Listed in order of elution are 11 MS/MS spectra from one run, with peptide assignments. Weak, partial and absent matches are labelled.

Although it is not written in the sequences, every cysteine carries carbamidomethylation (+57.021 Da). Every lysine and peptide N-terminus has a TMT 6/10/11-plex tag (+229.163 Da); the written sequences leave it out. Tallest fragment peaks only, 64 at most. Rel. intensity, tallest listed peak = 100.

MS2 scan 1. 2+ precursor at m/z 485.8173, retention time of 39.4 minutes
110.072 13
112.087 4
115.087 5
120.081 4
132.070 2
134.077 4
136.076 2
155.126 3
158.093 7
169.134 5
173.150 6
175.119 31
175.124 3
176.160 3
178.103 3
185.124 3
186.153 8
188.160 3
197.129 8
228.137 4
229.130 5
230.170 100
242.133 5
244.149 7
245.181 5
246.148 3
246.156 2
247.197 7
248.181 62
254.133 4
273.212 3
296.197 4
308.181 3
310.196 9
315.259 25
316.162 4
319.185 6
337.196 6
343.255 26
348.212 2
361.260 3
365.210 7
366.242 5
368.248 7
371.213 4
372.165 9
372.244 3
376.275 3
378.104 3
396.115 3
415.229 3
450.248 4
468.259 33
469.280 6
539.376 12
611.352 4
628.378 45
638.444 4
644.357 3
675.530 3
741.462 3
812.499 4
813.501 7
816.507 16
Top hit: IPVVSAR 70%
Ion assignments:
whole tag 230.170
y6 628.378
y1 175.119
b1 343.255
a1 315.259
b3 539.376
y1-17 158.093
y2-17 229.130
b4 638.444
y3-17 316.162
int PVV 296.197
imm R-17 112.087
y6-17 611.352
y4-17 415.229
y2 246.156

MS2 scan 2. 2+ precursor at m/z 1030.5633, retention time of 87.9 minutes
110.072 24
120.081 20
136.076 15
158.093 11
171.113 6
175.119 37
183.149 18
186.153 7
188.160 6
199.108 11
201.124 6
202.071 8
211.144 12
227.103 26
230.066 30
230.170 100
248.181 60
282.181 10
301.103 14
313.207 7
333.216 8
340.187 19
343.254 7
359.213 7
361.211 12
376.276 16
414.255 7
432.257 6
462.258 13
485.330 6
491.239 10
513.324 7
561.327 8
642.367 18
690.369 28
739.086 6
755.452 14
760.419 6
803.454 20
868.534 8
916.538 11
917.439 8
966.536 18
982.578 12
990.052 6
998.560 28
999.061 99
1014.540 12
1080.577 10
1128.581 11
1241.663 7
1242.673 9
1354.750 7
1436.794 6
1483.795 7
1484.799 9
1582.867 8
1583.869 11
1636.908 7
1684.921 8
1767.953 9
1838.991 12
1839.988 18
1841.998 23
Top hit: MTVELINPIAIEQGM[Oxidation]R 80% or M[Oxidation]TVELINPIAIEQGMR 10%
Protein's organism: Synechococcus elongatus
Ion assignments (top candidate):
whole tag 230.170
y1 175.119
b4 690.369
prec-64^2 998.560
b5 803.454
y9-64 966.536
b2 462.258
b1 361.211
y1-17 158.093
b6 916.538
y10-64 1080.577
a1 333.216
b3 561.327

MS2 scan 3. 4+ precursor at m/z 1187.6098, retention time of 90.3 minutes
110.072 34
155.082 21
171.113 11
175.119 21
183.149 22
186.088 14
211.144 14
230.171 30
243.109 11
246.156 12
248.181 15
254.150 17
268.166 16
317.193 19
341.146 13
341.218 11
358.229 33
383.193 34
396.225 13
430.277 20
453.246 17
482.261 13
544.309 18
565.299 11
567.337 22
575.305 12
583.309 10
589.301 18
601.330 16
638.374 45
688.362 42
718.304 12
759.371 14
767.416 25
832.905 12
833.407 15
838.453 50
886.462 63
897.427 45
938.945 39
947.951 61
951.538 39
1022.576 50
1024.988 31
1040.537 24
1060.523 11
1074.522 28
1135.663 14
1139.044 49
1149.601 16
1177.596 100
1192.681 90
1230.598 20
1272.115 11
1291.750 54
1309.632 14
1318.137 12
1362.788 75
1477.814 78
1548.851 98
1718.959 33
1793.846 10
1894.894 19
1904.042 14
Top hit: QWGSPTPGHPENFETPGVEVTTGPLGQGIANAVGLALAEAHLAAR 90%
Mass error: -5.4 ppm
Ion assignments:
b9 1177.596
y12 1192.681
y31^2 1477.814
y14 1362.788
b6 886.462
b15^2 947.951
y13 1291.750
y8 838.453
y10 1022.576
b19^2 1139.044
b14^2 897.427
y6 638.374
b4 688.362
y9 951.538
b15-18^2 938.945
imm H 110.072
int SPTP 383.193
b1 358.229
b17^2 1024.988
whole tag 230.171
b18^2 1074.522
y7 767.416
b8 1040.537
y5 567.337
int PL-28 183.149
int PG 155.082
y1 175.119
y4 430.277
b21-17^2 1230.598
b15 1894.894
y3 317.193
b9^2 589.301
b2 544.309
int PGV 254.150
int PLGQG 453.246
int GPL 268.166
a9 1149.601
b3 601.330
b13^2 M+1 833.407
y11 1135.663
int PL 211.144
int GQ 186.088
b23-17^2 1309.632
b12^2 759.371
int PGVEV 482.261
int PEN 341.146
int PLGQ 396.225
int PENFET 718.304
b13^2 832.905
b23^2 1318.137
y2 246.156
int AVGL 341.218
int GQG 243.109
int LG 171.113
int PGVEVT 583.309
b14 1793.846

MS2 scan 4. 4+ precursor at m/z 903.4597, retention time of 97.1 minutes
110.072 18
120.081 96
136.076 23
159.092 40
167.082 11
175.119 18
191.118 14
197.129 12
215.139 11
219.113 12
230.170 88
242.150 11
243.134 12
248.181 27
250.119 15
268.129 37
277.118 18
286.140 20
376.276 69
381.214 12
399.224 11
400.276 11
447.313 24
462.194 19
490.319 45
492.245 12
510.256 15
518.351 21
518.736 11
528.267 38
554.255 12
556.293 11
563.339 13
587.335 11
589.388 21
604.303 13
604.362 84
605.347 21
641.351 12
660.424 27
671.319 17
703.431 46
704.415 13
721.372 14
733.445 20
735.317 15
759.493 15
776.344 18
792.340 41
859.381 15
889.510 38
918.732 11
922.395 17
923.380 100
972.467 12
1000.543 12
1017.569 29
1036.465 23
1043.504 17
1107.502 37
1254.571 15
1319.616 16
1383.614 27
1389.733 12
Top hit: MGADNGM[Oxidation]LAFEPSTIEIQAGDTVQWVNNK 80% or M[Oxidation]GADNGMLAFEPSTIEIQAGDTVQWVNNK 10%
Protein's organism: Synechococcus elongatus
Ion assignments (top candidate):
imm F 120.081
whole tag 230.170
y3 604.362
y1 376.276
y4 703.431
y2 490.319
imm W 159.092
int PSTIE 528.267
y5 889.510
int PST-18 268.129
y6 1017.569
int PST 286.140
b7 922.395
b4 604.303
int PSTIEI 641.351
y10 1389.733
y6-17 1000.543
y3-17 587.335
int PSTI 399.224

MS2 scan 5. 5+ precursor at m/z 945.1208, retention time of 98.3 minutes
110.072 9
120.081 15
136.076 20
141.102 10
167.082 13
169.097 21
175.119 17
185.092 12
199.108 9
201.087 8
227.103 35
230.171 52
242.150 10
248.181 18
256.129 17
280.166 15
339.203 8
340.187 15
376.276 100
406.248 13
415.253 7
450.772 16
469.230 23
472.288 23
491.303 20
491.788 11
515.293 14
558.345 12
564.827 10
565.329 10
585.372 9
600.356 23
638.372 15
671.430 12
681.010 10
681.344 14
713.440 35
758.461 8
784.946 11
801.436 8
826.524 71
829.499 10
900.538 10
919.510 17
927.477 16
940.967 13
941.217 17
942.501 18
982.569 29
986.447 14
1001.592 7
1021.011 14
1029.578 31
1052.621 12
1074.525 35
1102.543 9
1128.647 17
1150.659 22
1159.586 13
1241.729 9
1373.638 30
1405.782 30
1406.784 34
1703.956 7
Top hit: QSILSAAEVLQQAAVASDRTPESGPAVLPSIPASPAPSNVIPLSR 90%
Mass error: +1.6 ppm
Ion assignments:
whole tag 230.171
y14 M+1 1406.784
b8 1029.578
y14 1405.782
y9 982.569
y4 472.288
y11 1150.659
b9 1128.647
int PAS 256.129
y1 175.119
b4 671.430
b3 558.345
y9^2 491.788
b7 900.538
int AAV 242.150
b6 829.499
y5 585.372
b10 1241.729
b5 758.461

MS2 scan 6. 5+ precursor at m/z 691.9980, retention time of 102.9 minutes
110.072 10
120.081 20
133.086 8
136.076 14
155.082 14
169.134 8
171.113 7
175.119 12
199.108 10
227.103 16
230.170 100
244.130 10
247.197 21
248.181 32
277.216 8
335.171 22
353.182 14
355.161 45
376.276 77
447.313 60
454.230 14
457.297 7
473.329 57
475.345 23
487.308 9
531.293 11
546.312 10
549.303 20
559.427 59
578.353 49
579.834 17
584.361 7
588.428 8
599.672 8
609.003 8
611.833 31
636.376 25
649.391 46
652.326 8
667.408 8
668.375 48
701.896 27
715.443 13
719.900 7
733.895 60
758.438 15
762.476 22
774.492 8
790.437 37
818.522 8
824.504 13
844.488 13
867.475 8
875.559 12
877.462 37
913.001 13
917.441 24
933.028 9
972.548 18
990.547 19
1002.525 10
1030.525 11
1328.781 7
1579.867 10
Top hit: M[Oxidation]EDKLMLMIPGPTPVPEQVLLAMAK 90% or MEDKLM[Oxidation]LMIPGPTPVPEQVLLAMAK 10%
Mass error: +7.3 ppm
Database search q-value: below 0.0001
Protein's organism: Synechococcus elongatus
Ion assignments (top candidate):
whole tag 230.170
y1 376.276
y2 447.313
b8^2 733.895
y3 578.353
b7^2 668.375
y4 649.391
int PEQ 355.161
b9^2 790.437
b6^2 611.833
y5 762.476
int PGPTPV 549.303
int VPEQ 454.230
int PGPT 353.182
y6 875.559
b9 1579.867
b5^2 546.312
b11^2 867.475
y10 1328.781
Apparently also in the isolation window: GLSFQDLIQEGSLGLIR (3+, m/z 692.40): y1 175.119, b3 487.308, y7 715.443, y8 844.488, b6 877.462, y9 972.548, b7 990.547

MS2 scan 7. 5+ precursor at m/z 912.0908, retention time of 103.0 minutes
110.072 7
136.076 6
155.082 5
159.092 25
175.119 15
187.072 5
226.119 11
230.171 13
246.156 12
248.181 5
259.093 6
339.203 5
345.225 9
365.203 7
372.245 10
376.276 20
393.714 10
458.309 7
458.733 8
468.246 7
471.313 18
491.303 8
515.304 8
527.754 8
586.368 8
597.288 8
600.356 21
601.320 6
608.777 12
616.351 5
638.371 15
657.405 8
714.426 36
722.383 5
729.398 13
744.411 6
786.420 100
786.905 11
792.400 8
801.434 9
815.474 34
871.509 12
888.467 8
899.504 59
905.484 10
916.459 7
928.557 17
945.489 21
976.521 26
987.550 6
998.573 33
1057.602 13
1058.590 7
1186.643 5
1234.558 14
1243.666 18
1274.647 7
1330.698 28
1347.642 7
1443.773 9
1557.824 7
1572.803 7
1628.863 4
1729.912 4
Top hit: DWTEPEALQLEQIADTLALGRSLDQQNQLLQQQLQHR 60%
Ion assignments:
imm W 159.092
y15^2 945.489
y1 175.119
whole tag 230.171
y6-17 792.400
imm H 110.072
y27^2 1572.803

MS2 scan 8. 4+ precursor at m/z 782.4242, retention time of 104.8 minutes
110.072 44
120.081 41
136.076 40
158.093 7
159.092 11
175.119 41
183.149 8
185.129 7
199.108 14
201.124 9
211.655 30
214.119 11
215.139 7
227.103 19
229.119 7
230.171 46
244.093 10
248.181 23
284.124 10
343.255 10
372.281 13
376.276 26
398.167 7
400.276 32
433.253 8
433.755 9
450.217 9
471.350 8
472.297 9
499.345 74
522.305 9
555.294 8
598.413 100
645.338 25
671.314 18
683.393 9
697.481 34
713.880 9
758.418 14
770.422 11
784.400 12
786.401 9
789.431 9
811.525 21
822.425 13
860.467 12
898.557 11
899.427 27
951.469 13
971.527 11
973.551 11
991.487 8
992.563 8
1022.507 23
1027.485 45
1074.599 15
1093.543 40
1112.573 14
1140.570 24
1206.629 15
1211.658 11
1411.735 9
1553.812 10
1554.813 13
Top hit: GIVVVNSPEGNTIAAAEHTLAM[Oxidation]MLSLSR 45% or GIVVVNSPEGNTIAAAEHTLAMM[Oxidation]LSLSR 45%
Protein's organism: Synechococcus elongatus
Ion assignments (top candidate):
b4 598.413
b3 499.345
whole tag 230.171
imm H 110.072
y1 175.119
b5 697.481
b2 400.276
b6 811.525
y10-64 1074.599
y15-64 M+1 1554.813
a2 372.281
y8-64 860.467
int AAA 214.119
y9-64 973.551
b7 898.557
y11-64 1211.658
int PEG 284.124
y15-64 1553.812
y27-18^2 1411.735
y7-64 789.431
a3 471.350
int PEGN 398.167
y1-17 158.093

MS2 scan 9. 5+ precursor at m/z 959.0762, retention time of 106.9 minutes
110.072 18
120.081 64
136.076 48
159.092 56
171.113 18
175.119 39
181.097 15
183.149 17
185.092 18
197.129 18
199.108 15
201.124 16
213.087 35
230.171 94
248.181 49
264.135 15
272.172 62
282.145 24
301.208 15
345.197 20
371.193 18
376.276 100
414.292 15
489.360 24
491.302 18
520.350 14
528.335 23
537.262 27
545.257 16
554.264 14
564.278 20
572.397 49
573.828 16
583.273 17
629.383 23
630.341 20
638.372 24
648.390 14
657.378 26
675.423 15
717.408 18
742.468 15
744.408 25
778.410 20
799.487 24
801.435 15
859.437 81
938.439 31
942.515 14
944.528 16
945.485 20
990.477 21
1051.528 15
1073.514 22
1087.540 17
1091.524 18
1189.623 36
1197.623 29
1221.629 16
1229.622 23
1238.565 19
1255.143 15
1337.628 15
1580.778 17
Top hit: AINESDMTM[Oxidation]VPDPTTAWIDPFM[Oxidation]KEPTLSMICTIYEPR 90% or AINESDMTM[Oxidation]VPDPTTAWIDPFMKEPTLSM[Oxidation]ICTIYEPR 5%
Mass error: +7.9 ppm
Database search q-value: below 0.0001
Ion assignments (top candidate):
whole tag 230.171
b6 859.437
imm F 120.081
y2 272.172
imm W 159.092
imm Y 136.076
y1 175.119
int PD 213.087
y7 938.439
y18-64^2 1197.623
b4 657.378
b5 744.408
a4 629.383
b3 528.335
y18^2 1229.622
b8-18 1073.514
b7 990.477
y6 778.410
y4 564.278
b9 1238.565
b8 1091.524
int PD-28 185.092
int PTTA 371.193
int VP 197.129
int PT-28 171.113
y9-17^2 583.273
y13 1580.778
int LS 201.124
int PT 199.108
b10 1337.628
y8 1051.528
b2 414.292
b1 301.208
int PT-18 181.097

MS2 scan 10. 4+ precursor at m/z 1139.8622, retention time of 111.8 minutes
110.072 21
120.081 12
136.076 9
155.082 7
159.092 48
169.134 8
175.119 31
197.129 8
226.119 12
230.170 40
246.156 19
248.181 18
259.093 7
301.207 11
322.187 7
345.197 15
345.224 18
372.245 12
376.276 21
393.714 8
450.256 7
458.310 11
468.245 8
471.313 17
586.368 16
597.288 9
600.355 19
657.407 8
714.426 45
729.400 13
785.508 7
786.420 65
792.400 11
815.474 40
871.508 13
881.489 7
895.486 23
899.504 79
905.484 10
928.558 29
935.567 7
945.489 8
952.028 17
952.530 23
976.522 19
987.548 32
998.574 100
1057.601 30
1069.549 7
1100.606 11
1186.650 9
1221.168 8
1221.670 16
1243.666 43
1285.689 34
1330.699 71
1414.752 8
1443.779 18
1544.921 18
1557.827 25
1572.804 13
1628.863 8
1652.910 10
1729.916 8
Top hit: TVVVESQQTDQILGGIFWGMLIFFAIPM[Oxidation]LLIAM[Oxidation]TAERR 15% or TVVVESQQTDQILGGIFWGM[Oxidation]LIFFAIPMLLIAM[Oxidation]TAERR 10% or TVVVESQQTDQILGGIFWGM[Oxidation]LIFFAIPM[Oxidation]LLIAMTAERR 10%
Ion assignments (top candidate):
y8-64 899.504
y7-64 786.420
imm W 159.092
whole tag 230.170
y1 175.119
b12 1557.827
y25^2 1443.779
imm F 120.081
b8 1100.606
b13-18 1652.910
y8-18 945.489

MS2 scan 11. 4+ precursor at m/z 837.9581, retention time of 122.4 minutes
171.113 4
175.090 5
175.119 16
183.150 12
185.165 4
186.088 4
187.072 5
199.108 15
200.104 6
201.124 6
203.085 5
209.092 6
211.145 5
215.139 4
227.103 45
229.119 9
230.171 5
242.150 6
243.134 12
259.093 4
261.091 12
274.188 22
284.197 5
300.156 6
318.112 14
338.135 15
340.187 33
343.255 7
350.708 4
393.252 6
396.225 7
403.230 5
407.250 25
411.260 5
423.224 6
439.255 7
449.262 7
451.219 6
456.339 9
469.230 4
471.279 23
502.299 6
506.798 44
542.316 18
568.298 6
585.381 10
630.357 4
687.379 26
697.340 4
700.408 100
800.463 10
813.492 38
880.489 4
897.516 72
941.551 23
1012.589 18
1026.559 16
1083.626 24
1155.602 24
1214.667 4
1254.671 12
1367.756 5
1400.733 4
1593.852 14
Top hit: LLEDIQAAMEGLLEPELVEEPLGQVEVR 90%
Mass error: +8.8 ppm
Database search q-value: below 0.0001
Ion assignments:
b4 700.408
y8 897.516
int EP 227.103
b5 813.492
int LEP 340.187
y6 687.379
b8 1083.626
y10 1155.602
b6 941.551
y2 274.188
b7 1012.589
y1 175.119
y9 1026.559
int EP-28 199.108
int MEG 318.112
y14 1593.852
int PL-28 183.150
int ME 261.091
int LE 243.134
y11 1254.671
y7 800.463
b3 585.381
b2 456.339
int DI 229.119
int PELV 439.255
b1 343.255
y8^2 449.262
int PLGQ 396.225
y4 502.299
int EGL 300.156
int PELVE 568.298
int QA 200.104
int DI-28 201.124
int EP-18 209.092
int IQ 242.150
y3 403.230
whole tag 230.171
int PL 211.145
y12 1367.756
int EG 187.072
int AM-28 175.090
int AM 203.085
int GLL 284.197
int EE 259.093
b11 1400.733
int GL 171.113
y5 630.357
int LE-28 215.139
int PELVEE 697.340
y8-17 880.489
b9 1214.667
int LEPE 469.230
int GQ 186.088

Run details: Sample: Synechococcus elongatus PCC 7942 = FACHB-805. Proteins were digested with trypsin.